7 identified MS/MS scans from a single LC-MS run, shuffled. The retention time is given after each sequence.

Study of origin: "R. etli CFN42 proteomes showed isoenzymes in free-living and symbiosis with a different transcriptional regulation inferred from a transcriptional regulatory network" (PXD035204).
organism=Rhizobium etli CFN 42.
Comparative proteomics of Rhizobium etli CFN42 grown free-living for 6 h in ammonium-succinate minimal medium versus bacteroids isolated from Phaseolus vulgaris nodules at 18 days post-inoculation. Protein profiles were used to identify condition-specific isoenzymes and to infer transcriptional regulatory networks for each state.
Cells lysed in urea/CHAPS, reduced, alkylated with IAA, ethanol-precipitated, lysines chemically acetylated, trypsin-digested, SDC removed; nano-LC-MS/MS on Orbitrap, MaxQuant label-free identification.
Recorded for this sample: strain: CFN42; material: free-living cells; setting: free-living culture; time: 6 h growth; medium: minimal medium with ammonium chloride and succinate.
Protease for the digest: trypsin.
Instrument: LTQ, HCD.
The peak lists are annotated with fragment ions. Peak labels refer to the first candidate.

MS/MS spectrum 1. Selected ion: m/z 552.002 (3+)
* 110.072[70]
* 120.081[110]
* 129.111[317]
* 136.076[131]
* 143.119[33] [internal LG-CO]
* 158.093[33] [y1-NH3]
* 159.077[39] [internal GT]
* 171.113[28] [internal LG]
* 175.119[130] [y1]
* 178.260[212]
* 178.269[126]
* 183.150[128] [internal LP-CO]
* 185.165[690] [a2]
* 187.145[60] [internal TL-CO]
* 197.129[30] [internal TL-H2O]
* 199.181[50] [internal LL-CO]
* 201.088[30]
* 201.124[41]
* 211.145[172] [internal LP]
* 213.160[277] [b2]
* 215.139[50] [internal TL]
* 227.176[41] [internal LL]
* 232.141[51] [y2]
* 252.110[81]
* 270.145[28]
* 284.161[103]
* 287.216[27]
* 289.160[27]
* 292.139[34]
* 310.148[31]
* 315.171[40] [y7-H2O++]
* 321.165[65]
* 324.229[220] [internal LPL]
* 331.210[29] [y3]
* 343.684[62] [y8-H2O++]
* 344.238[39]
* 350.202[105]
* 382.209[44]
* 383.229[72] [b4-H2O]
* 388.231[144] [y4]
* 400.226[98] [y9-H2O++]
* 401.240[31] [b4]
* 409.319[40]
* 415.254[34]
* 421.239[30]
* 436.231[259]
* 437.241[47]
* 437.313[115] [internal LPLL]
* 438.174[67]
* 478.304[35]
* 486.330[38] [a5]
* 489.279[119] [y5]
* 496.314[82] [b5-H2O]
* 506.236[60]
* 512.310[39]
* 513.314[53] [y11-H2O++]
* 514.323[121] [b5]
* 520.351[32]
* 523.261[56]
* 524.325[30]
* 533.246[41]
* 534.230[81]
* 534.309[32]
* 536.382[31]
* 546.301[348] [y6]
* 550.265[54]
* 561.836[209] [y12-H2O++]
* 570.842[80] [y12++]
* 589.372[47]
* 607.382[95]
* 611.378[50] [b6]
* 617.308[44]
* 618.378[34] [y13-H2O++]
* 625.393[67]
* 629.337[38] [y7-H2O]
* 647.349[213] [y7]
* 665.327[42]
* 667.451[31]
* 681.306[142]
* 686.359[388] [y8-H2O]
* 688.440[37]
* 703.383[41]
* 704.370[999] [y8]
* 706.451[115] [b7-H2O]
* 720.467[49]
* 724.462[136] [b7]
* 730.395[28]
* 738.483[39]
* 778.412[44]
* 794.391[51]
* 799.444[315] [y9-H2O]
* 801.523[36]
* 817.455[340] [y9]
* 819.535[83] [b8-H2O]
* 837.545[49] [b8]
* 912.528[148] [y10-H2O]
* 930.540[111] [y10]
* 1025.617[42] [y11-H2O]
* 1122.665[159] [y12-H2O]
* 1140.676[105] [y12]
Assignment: LVSTLPLLLGTGTGVGR, confident
Recorded at 165.1 min

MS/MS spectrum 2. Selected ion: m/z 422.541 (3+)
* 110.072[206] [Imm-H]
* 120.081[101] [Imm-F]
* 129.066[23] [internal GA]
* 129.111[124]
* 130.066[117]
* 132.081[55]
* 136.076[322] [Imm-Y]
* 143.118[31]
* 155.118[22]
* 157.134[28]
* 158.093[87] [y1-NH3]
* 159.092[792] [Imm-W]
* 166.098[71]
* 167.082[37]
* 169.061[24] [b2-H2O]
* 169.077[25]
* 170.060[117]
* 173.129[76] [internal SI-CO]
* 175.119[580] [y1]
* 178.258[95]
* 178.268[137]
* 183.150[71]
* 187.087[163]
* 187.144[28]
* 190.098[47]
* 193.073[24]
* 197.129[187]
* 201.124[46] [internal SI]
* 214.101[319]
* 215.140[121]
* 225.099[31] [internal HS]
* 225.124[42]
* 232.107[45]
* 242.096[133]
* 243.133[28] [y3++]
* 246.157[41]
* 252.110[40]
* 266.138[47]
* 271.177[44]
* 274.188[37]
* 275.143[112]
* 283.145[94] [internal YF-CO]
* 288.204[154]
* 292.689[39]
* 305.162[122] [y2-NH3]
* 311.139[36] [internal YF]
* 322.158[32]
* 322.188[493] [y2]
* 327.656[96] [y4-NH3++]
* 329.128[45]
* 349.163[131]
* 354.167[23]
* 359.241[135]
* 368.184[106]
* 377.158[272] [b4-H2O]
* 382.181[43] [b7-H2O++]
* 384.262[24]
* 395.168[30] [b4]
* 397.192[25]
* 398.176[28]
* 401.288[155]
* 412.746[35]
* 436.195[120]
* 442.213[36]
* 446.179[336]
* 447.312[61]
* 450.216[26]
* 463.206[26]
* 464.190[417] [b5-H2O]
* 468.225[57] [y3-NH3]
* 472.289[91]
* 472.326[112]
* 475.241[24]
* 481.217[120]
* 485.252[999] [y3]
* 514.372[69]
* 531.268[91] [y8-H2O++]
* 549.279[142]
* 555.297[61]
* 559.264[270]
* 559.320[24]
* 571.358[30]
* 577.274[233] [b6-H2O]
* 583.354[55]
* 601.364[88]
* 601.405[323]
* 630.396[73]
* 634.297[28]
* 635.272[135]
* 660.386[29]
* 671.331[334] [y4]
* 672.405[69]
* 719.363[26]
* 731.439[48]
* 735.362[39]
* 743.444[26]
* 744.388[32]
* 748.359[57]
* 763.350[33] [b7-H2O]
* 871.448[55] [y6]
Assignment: EGAHSIWYFR, confident
Recorded at 96.6 min

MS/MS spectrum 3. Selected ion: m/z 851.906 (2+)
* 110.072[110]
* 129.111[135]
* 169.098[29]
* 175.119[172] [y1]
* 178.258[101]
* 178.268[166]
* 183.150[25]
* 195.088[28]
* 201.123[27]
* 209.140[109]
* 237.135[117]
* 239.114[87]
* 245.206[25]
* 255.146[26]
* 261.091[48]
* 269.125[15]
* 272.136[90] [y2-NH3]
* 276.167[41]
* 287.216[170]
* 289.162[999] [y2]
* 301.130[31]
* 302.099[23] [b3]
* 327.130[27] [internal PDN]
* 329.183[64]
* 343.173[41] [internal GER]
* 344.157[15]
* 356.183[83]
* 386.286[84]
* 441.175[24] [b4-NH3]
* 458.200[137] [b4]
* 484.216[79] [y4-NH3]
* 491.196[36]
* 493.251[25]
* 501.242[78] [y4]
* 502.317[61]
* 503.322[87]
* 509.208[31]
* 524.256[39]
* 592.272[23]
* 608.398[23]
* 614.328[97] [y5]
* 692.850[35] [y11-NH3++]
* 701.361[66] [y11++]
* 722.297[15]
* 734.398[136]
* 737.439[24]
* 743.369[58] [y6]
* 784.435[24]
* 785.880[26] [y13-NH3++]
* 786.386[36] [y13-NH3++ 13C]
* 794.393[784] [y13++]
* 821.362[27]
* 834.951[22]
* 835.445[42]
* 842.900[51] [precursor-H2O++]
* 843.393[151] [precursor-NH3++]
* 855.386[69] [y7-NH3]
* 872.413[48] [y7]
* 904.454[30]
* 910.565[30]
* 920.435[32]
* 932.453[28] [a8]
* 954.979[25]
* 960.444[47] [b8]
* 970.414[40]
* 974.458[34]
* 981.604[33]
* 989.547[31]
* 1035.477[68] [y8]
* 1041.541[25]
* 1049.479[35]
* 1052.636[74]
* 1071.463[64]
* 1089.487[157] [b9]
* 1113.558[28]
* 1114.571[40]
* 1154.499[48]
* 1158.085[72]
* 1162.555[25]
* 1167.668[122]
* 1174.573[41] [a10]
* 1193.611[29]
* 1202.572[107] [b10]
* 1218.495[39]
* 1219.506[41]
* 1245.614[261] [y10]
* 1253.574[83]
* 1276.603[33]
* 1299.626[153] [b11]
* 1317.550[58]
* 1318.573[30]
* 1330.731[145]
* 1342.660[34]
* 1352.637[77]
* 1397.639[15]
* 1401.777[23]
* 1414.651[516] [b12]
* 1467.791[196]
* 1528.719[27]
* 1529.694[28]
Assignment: DGERPIYEELPDNR, confident
Recorded at 92.0 min

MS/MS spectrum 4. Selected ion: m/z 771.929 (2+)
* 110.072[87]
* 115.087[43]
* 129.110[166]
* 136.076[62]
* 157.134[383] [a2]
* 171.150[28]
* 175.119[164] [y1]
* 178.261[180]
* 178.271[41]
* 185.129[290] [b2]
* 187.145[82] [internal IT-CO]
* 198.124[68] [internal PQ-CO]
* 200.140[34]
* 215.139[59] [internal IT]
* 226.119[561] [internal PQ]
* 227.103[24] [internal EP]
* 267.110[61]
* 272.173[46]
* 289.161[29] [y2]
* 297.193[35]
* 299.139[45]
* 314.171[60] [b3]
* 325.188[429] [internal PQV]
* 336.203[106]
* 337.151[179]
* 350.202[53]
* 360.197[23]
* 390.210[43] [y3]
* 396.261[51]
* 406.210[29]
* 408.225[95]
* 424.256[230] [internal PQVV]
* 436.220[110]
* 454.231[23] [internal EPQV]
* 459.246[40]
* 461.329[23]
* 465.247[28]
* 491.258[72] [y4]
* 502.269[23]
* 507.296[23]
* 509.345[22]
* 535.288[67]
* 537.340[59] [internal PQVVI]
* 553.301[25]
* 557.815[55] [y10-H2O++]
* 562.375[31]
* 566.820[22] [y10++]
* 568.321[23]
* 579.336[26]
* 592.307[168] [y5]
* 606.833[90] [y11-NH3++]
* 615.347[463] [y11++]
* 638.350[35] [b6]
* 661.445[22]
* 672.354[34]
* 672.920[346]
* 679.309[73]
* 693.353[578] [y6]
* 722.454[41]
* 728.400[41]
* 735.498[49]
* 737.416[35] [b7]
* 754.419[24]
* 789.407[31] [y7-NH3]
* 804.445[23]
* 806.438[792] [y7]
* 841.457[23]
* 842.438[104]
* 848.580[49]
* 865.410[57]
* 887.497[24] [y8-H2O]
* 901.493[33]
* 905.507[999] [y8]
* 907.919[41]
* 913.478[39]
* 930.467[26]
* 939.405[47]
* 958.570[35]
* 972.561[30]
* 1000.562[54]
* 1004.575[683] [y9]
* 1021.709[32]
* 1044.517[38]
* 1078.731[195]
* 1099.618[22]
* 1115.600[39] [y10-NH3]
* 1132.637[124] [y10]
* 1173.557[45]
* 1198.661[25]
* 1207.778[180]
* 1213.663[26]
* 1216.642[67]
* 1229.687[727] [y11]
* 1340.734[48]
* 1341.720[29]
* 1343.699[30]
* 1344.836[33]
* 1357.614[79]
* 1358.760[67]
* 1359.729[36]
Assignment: AIEPQVVITTTTNR, confident
Recorded at 103.0 min

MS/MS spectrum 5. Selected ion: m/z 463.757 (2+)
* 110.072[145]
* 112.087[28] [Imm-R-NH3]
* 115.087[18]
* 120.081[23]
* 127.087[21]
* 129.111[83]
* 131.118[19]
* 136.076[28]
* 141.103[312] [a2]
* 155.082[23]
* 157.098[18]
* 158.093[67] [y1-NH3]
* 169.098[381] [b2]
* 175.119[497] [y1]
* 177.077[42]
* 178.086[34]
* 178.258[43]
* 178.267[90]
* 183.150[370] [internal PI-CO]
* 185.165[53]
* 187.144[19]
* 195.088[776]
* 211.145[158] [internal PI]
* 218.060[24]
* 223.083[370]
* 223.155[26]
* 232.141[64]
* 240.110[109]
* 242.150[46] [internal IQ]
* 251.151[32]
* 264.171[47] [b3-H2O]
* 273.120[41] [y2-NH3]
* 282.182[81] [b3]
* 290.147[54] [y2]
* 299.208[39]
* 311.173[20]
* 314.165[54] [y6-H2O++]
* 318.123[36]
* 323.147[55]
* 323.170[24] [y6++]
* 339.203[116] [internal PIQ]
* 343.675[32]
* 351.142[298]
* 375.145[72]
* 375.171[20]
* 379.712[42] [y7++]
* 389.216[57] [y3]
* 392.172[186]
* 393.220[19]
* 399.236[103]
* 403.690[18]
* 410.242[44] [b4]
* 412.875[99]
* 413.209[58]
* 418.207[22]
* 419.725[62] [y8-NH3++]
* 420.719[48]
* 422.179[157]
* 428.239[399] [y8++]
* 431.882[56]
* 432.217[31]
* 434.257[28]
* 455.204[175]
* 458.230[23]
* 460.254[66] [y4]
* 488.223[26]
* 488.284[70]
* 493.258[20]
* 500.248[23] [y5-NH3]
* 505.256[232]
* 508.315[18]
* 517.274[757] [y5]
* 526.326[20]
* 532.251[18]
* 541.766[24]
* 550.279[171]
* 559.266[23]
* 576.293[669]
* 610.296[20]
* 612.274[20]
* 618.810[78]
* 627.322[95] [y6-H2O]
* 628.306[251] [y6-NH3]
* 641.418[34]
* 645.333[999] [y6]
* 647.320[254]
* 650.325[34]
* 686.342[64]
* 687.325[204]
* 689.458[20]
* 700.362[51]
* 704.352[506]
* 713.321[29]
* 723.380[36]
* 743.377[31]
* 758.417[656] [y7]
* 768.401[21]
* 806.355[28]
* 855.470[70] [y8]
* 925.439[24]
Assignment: APIQGAVDR, confident
Recorded at 39.4 min

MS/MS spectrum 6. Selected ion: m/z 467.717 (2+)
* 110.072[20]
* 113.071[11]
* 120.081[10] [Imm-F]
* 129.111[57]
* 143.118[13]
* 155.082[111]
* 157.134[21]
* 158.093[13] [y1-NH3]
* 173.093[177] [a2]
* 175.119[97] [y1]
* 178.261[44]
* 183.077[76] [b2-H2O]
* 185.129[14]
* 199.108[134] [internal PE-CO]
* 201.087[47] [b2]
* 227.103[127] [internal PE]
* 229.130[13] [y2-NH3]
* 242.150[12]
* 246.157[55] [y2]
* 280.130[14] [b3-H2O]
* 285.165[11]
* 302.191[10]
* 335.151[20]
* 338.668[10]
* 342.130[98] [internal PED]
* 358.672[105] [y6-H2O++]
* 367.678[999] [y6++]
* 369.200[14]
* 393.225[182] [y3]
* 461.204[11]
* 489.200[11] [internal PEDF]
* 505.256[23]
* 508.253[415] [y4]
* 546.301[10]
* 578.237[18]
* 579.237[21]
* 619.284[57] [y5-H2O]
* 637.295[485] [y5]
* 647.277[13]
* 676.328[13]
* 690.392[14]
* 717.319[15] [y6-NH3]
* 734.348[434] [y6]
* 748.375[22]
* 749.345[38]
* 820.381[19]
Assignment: EAPEDFAR, confident
Recorded at 51.7 min

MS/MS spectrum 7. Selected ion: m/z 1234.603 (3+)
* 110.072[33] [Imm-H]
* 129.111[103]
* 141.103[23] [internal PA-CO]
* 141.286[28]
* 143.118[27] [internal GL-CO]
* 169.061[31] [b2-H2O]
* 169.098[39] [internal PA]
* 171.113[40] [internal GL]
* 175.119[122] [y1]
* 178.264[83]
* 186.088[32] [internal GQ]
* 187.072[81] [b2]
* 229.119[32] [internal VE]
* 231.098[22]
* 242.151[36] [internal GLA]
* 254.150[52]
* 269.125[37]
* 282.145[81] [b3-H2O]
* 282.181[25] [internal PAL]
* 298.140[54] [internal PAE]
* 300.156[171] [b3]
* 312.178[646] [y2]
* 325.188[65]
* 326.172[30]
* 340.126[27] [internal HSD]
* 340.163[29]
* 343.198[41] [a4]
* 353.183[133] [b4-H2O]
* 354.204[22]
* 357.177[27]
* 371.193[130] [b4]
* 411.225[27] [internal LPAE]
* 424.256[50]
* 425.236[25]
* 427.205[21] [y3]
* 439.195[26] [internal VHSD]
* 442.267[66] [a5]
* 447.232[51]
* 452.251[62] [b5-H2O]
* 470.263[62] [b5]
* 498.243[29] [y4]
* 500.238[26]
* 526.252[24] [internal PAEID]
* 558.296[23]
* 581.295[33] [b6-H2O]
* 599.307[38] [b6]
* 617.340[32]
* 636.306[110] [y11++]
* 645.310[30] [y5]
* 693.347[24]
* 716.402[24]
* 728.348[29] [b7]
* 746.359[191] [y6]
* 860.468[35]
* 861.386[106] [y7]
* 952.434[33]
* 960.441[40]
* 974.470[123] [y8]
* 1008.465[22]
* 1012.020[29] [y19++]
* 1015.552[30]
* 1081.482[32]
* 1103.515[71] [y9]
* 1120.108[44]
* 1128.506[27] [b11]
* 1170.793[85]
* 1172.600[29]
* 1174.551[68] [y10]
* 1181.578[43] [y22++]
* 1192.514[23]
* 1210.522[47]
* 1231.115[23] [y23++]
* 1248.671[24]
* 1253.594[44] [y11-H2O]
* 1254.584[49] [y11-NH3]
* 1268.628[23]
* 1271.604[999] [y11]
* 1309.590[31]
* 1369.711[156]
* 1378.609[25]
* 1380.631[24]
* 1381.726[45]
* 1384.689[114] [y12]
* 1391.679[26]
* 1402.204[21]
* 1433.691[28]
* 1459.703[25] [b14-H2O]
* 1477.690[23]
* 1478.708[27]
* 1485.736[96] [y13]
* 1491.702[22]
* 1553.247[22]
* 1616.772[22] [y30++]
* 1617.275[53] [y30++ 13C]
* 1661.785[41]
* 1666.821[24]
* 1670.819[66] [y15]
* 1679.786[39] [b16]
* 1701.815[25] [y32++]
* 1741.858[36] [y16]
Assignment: EGLAVEEGDDLIVHSDPALAGQTLPAEIDTFADHR, confident
Recorded at 167.8 min